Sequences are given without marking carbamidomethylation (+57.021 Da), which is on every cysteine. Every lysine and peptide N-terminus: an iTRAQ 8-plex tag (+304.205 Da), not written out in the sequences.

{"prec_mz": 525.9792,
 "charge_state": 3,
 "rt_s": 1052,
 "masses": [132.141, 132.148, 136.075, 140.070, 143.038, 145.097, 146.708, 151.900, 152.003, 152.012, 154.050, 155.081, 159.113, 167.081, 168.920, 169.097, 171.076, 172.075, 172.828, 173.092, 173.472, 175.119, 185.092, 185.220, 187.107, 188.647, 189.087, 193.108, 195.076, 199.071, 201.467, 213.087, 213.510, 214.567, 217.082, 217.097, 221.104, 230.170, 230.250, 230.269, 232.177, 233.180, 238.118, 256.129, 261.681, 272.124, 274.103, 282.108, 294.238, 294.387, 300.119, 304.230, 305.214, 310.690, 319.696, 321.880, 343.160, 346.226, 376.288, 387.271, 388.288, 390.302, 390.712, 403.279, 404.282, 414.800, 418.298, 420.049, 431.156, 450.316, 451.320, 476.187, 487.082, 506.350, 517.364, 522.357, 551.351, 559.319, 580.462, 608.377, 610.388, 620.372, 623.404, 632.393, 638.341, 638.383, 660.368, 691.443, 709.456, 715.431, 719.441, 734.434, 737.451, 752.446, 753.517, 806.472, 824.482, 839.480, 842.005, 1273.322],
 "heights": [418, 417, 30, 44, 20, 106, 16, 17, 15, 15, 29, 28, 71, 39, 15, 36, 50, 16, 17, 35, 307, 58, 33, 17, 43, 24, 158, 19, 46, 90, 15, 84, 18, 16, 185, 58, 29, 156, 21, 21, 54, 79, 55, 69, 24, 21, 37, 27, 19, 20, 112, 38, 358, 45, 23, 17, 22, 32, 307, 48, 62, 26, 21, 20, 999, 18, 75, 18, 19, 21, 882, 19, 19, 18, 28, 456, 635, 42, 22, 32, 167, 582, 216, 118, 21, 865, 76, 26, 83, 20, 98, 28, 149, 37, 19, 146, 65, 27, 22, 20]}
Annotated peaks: 145.10 (internal-TA-CO) | 155.08 (internal-TA-H2O) | 159.11 (internal-SV-CO) | 169.10 (internal-SV-H2O) | 173.09 (internal-TA) | 187.11 (internal-SV) | 189.09 (internal-SE-CO) | 199.07 (internal-SE-H2O) | 217.08 (internal-SE) | 261.68 (y_2^2) | 305.21 (tag ion) | 376.29 (a_1) | 404.28 (b_1) | 451.32 (y_1) | 522.36 (y_2) | 551.35 (b_2) | 610.39 (a_3) | 620.37 (b_3-H2O) | 623.40 (y_3) | 638.38 (b_3) | 709.46 (a_4) | 719.44 (b_4-H2O) | 734.43 (y_4-H2O) | 737.45 (b_4) | 752.45 (y_4) | 806.47 (b_5-H2O) | 824.48 (b_5) | 839.48 (y_5)
Sequence: VFSVSETAK
Match probability: 0.99
Modifications: only the fixed ones
Calculated monoisotopic mass: 1574.9129 Da
Bond coverage: 8 of 8
Taxon: Saccharomyces cerevisiae
Order not fixed by the main ion series: none

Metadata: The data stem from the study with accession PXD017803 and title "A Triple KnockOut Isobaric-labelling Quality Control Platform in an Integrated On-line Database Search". Derived from Saccharomyces cerevisiae. Proteins were subjected to digestion with trypsin. Peptides were fragmented with HCD.